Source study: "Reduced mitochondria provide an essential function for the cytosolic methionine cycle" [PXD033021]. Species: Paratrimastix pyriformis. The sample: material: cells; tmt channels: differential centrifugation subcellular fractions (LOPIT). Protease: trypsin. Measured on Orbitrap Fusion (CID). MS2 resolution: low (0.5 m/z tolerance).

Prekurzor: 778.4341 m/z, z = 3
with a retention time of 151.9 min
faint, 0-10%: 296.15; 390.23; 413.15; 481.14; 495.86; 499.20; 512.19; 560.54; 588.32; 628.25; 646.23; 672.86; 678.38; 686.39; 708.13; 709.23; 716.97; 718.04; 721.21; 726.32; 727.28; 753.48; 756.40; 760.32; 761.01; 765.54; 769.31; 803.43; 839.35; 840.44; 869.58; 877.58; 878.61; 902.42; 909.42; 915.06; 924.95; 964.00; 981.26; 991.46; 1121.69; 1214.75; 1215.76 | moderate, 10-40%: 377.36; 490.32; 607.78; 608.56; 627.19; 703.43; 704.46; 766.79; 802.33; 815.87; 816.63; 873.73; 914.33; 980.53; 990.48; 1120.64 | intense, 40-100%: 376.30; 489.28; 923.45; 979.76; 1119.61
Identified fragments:
* 376.30 = y1
* 489.28 = y2
* 588.32 = y3
* 703.43 = y4
* 802.33 = y5
* 1214.75 = y9
* 607.78 = y9²⁺
* 390.23 = b1
* 877.58 = b6
* 990.48 = b7
* 495.86 = b7²⁺
* 1119.61 = b8
* 716.97 = b11²⁺
* 766.79 = b12²⁺
* 815.87 = b13²⁺
* 873.73 = b14²⁺
* 923.45 = b15²⁺
* 979.76 = b16²⁺
* 686.39 = y4-NH3
* 760.32 = b5-H2O
* 708.13 = b11-H2O²⁺
* 377.36 = y1 isotope
* 490.32 = y2 isotope
* 704.46 = y4 isotope
* 803.43 = y5 isotope
* 878.61 = b6 isotope
* 991.46 = b7 isotope
* 1120.64 = b8 isotope
Interpretation: (+229.16)-C(+57.02)PFGSVLEPSQ(+0.98)VVDVLK(+229.16) (prob. 0.90)
PTMs: a TMT 6/10/11-plex tag on the N-terminus, carbamidomethylation on C1, deamidation on Q11 and a TMT 6/10/11-plex tag on K17
Calculated monoisotopic mass: 2332.2754 Da
Bond coverage: 10 of 16
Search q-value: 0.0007
Order not fixed by the main ion series: P2-V6, P9-Q11